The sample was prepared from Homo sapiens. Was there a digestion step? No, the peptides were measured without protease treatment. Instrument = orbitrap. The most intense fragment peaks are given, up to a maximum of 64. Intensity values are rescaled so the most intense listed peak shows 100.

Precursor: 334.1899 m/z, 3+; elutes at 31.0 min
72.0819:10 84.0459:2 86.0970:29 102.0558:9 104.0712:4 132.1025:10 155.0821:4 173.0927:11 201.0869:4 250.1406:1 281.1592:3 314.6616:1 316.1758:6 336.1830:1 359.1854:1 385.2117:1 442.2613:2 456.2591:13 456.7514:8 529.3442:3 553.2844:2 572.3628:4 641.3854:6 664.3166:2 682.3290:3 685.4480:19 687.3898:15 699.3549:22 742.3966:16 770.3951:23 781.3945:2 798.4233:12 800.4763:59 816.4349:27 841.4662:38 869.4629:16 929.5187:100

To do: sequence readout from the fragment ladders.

Precursor neutral mass is 999.548 Da (m/z 334.1899, charge state 3+).

The y-ion series, read from the C-terminus, with a start of 19.018 (water plus a proton):
y1 132.1025: +113.0847 = L/I
y ion 529.3442: +397.2417 = an unresolved gap
y ion 685.4480: +156.1038 = R
y ion 800.4763: +115.0283 = D
y ion 929.5187: +129.0424 = E
The whole peptide (MH+) lies 71.04 above the last y ion, matching A

b series from the N-terminal end, starting value H+ (1.007):
b2 201.0869: +200.0796 = a mass that would fit A + E, or C + P
b ion 699.3549: +498.2680 = an unresolved gap
b ion 770.3951: +71.0402 = A
b ion 869.4629: +99.0678 = V
How far from the last b ion to MH+ minus water? 113.08 = L/I

Joining the ladders at b 699.3549 and y 529.3442: 227.14 = a mass that would fit A + R, or L/I + N, or Q + V

The steps fix AEDR<gap 227.14>AVL, where a mass stands for residues that they leave open. Any L could be I.

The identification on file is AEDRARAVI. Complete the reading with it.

227.14 Da is AR, whose residues add up to 227.138.
Whole peptide: calculated 999.546 Da, measured 999.548.

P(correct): 0.99
Fragment assignments:
- imm. V, 72.08
- imm. E-H2O, 84.05
- imm. L/I, 86.10
- imm. E, 102.06
- y1, 132.10
- a2, 173.09
- b2, 201.09
- y8-H2O^2, 456.26
- y8-NH3^2, 456.75
- y5, 529.34
- b6-NH3, 682.33
- y6, 685.45
- b6, 699.35
- a7, 742.40
- b7, 770.40
- y7, 800.48
- a8, 841.47
- b8, 869.46
- y8, 929.52